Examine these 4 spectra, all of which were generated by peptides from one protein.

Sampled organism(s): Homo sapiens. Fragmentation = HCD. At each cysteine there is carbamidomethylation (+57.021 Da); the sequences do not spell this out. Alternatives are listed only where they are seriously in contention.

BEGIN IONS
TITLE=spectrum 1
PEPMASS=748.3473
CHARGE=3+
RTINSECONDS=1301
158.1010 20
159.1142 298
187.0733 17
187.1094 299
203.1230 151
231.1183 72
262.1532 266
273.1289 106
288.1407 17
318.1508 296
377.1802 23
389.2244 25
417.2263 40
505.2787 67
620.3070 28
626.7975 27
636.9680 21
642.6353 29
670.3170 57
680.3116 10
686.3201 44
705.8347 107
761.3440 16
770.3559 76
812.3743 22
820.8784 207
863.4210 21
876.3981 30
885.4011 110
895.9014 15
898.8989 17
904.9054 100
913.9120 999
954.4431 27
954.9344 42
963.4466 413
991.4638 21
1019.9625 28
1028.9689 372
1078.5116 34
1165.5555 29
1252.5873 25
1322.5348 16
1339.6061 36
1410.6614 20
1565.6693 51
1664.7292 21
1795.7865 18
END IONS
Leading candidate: SVMVGETEASSSSQDKDKDSR (near certain, 99%)
Labelled peaks: 262.1532 -> y2 | 377.1802 -> y3 | 505.2787 -> y4 | 620.3070 -> y5 | 863.4210 -> y7 | 1078.5116 -> y9 | 1165.5555 -> y10 | 1252.5873 -> y11 | 626.7975 -> y11(2+) | 670.3170 -> y12(2+) | 1410.6614 -> y13 | 705.8347 -> y13(2+) | 770.3559 -> y14(2+) | 820.8784 -> y15(2+) | 885.4011 -> y16(2+) | 913.9120 -> y17(2+) | 963.4466 -> y18(2+) | 642.6353 -> y18(3+) | 1028.9689 -> y19(2+) | 187.1094 -> b2 | 318.1508 -> b3 | 812.3743 -> b16(2+) | 761.3440 -> y14-18(2+) | 876.3981 -> y16-18(2+) | 904.9054 -> y17-18(2+) | 954.4431 -> y18-18(2+) | 954.9344 -> y18-17(2+) | 1019.9625 -> y19-18(2+) | 686.3201 -> b7-18 | 159.1142 -> a2 | 187.0733 -> GE internal | 203.1230 -> VM-28 internal | 231.1183 -> VM internal | 288.1407 -> MVG internal

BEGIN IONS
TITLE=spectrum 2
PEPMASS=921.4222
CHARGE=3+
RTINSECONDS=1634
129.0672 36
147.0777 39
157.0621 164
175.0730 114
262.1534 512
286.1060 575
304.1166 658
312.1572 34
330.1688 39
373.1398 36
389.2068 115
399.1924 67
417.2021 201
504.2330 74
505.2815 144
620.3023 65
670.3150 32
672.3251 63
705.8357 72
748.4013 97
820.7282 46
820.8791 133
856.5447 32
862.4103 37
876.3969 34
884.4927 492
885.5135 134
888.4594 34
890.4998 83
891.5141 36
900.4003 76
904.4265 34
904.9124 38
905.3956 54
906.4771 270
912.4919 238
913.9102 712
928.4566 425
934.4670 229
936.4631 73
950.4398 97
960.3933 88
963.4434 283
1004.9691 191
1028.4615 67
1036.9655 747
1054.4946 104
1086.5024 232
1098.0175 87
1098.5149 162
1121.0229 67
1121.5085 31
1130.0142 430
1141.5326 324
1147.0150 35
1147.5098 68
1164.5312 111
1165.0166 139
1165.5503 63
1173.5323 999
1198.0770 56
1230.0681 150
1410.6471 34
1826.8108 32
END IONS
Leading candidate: SSEISSVM[+15.9949]VGETEASSSSQDKDKDSR (near certain, 99%)
Labelled peaks: 262.1534 -> y2 | 505.2815 -> y4 | 620.3023 -> y5 | 748.4013 -> y6 | 1165.5503 -> y10 | 670.3150 -> y12(2+) | 1410.6471 -> y13 | 705.8357 -> y13(2+) | 820.8791 -> y15(2+) | 1826.8108 -> y17 | 913.9102 -> y17(2+) | 963.4434 -> y18(2+) | 1036.9655 -> y19(2+) | 1086.5024 -> y20(2+) | 1130.0142 -> y21(2+) | 1173.5323 -> y22(2+) | 1230.0681 -> y23(2+) | 175.0730 -> b2 | 304.1166 -> b3 | 417.2021 -> b4 | 504.2330 -> b5 | 876.3969 -> y16-18(2+) | 904.9124 -> y17-18(2+) | 905.3956 -> y17-17(2+) | 1004.9691 -> y19-64(2+) | 1028.4615 -> y19-17(2+) | 1054.4946 -> y20-64(2+) | 1098.0175 -> y21-64(2+) | 1121.0229 -> y21-18(2+) | 1121.5085 -> y21-17(2+) | 1141.5326 -> y22-64(2+) | 1164.5312 -> y22-18(2+) | 1165.0166 -> y22-17(2+) | 1198.0770 -> y23-64(2+) | 157.0621 -> b2-18 | 286.1060 -> b3-18 | 399.1924 -> b4-18 | 672.3251 -> b7-18 | 147.0777 -> a2 | 389.2068 -> a4 | 312.1572 -> SEI-18 internal | 330.1688 -> SEI internal | 1098.5149 -> y21-64(2+) isotope

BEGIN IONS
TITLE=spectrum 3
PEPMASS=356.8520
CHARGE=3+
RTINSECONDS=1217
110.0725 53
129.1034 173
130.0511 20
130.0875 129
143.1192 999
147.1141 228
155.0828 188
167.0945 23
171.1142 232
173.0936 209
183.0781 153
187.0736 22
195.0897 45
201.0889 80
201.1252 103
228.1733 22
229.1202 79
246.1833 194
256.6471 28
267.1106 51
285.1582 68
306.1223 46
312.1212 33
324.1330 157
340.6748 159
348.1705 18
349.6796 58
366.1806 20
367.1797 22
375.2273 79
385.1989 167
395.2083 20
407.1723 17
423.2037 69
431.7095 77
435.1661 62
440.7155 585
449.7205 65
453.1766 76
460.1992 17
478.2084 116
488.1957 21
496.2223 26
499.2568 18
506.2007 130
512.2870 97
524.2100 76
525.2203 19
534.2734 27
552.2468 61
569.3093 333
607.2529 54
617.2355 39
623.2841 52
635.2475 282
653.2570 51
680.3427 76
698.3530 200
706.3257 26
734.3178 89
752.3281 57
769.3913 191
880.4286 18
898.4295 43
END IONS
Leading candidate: AVEAEGHEVK (near certain, 99%)
Labelled peaks: 147.1141 -> y1 | 246.1833 -> y2 | 375.2273 -> y3 | 512.2870 -> y4 | 256.6471 -> y4(2+) | 569.3093 -> y5 | 285.1582 -> y5(2+) | 698.3530 -> y6 | 349.6796 -> y6(2+) | 769.3913 -> y7 | 385.1989 -> y7(2+) | 898.4295 -> y8 | 449.7205 -> y8(2+) | 499.2568 -> y9(2+) | 171.1142 -> b2 | 129.1034 -> y1-18 | 130.0875 -> y1-17 | 228.1733 -> y2-18 | 680.3427 -> y6-18 | 340.6748 -> y6-18(2+) | 880.4286 -> y8-18 | 440.7155 -> y8-18(2+) | 143.1192 -> a2 | 167.0945 -> GH-28 internal | 173.0936 -> EA-28 internal | 183.0781 -> EA-18 internal | 187.0736 -> EG internal | 195.0897 -> GH internal | 201.0889 -> EA internal | 201.1252 -> VE-28 internal | 229.1202 -> VE internal | 267.1106 -> HE internal | 306.1223 -> EGH-18 internal | 324.1330 -> EGH internal | 348.1705 -> HEV-18 internal | 366.1806 -> HEV internal | 423.2037 -> GHEV internal | 453.1766 -> EGHE internal | 110.0725 -> immonium H

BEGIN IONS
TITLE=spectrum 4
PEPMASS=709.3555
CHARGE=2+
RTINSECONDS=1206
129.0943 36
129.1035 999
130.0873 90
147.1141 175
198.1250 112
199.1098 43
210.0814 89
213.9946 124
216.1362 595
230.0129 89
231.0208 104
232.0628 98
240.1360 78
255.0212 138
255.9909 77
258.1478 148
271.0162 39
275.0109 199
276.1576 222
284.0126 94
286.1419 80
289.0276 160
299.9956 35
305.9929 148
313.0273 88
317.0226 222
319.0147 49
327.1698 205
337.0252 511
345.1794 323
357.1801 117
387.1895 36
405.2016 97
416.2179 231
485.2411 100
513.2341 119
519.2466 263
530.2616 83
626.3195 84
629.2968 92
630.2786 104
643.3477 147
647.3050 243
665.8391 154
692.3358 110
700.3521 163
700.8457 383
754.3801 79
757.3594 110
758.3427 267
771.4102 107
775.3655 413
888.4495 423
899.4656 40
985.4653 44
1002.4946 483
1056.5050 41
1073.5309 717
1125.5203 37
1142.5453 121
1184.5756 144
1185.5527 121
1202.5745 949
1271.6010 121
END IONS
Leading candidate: SKEANLQQNEEK (near certain, 99%)
Labelled peaks: 147.1141 -> y1 | 276.1576 -> y2 | 405.2016 -> y3 | 519.2466 -> y4 | 647.3050 -> y5 | 775.3655 -> y6 | 888.4495 -> y7 | 1002.4946 -> y8 | 1073.5309 -> y9 | 1202.5745 -> y10 | 665.8391 -> y11(2+) | 216.1362 -> b2 | 345.1794 -> b3 | 416.2179 -> b4 | 530.2616 -> b5 | 643.3477 -> b6 | 771.4102 -> b7 | 899.4656 -> b8 | 1142.5453 -> b10 | 1271.6010 -> b11 | 129.1035 -> y1-18 | 130.0873 -> y1-17 | 258.1478 -> y2-18 | 387.1895 -> y3-18 | 629.2968 -> y5-18 | 630.2786 -> y5-17 | 757.3594 -> y6-18 | 758.3427 -> y6-17 | 985.4653 -> y8-17 | 1056.5050 -> y9-17 | 1184.5756 -> y10-18 | 1185.5527 -> y10-17 | 198.1250 -> b2-18 | 199.1098 -> b2-17 | 327.1698 -> b3-18 | 513.2341 -> b5-17 | 626.3195 -> b6-17 | 754.3801 -> b7-17 | 1125.5203 -> b10-17 | 700.3521 -> prec-18(2+) | 700.8457 -> prec-17(2+)

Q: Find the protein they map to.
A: Serine/threonine-protein phosphatase 4 regulatory subunit 2 (PPP4R2, Q9NY27).

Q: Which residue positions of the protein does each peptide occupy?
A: SKEANLQQNEEK (199-210), AVEAEGHEVK (237-246), SSEISSVMVGETEASSSSQDKDKDSR (265-290), SVMVGETEASSSSQDKDKDSR (270-290).

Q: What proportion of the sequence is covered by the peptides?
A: 12%, that is 48 of 417 residues.